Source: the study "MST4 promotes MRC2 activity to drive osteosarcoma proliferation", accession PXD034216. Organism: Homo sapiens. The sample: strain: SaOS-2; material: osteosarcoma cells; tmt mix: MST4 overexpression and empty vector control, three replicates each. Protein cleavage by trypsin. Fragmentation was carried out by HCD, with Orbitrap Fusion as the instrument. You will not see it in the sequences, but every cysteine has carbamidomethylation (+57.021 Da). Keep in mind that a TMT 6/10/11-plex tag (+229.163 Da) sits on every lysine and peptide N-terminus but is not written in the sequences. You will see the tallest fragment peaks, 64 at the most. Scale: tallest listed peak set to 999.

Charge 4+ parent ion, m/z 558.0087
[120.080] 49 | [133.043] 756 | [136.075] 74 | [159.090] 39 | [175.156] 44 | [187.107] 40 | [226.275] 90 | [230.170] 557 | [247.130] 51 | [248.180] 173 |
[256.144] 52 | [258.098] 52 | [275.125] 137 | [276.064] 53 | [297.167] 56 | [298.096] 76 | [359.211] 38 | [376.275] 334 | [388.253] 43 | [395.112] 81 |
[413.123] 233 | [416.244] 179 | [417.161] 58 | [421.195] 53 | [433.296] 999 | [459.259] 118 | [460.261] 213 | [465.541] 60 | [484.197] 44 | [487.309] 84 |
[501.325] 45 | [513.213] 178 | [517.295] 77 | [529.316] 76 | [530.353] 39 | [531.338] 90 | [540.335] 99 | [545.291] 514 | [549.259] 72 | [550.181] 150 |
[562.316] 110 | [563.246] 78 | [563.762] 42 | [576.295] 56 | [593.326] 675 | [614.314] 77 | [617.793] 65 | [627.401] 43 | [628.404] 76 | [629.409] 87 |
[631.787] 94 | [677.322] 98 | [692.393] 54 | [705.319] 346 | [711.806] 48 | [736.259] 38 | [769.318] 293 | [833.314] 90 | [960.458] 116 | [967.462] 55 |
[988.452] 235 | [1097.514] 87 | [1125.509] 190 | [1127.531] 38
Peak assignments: 376.275 is y(1)+ +K | 433.296 is y(2)+ +G | 593.326 is y(3)+ +C | 297.167 is y(3)++ | 692.393 is y(4)+ +V | 416.244 is b(1)+ +W | 545.291 is b(2)+ +E | 705.319 is b(3)+ +C | 988.452 is b(5)+ +PW | 1125.509 is b(6)+ +H | 631.787 is b(7)++ +H | 711.806 is b(8)++ +C | 769.318 is b(9)++ +D | 513.213 is b(9)+++ | 576.295 is y(3)-NH3+ | 388.253 is a(1)+ | 517.295 is a(2)+ | 677.322 is a(3)+ | 960.458 is a(5)+ | 1097.514 is a(6)+ | 247.130 is internal HH-CO | 275.125 is internal HH | 276.064 is internal CD | 298.096 is internal HC | 413.123 is internal HCD | 421.195 is internal PWH | 550.181 is internal HHCD | 833.314 is internal PWHHCD | 133.043 is imm(C(cam)) | 159.090 is imm(W) | 230.170 is cleaved tag
Proposed sequence: WECPWHHCDVCGK
Estimated probability: 99%
Runners-up: none close
PTMs: only the fixed ones
Elemental formula: C92[13C]8H143N25[15N]2O25S3
Error: -2.8 ppm
Explained intensity: 74%
Bond coverage: 11 of 12
Source protein: Histone-lysine N-methyltransferase NSD2 (NSD2, O96028)
Residues: 1278-1290
Organism: Homo sapiens
Observed mass: 2228.006 Da
Stretches of unproven order: P4-W5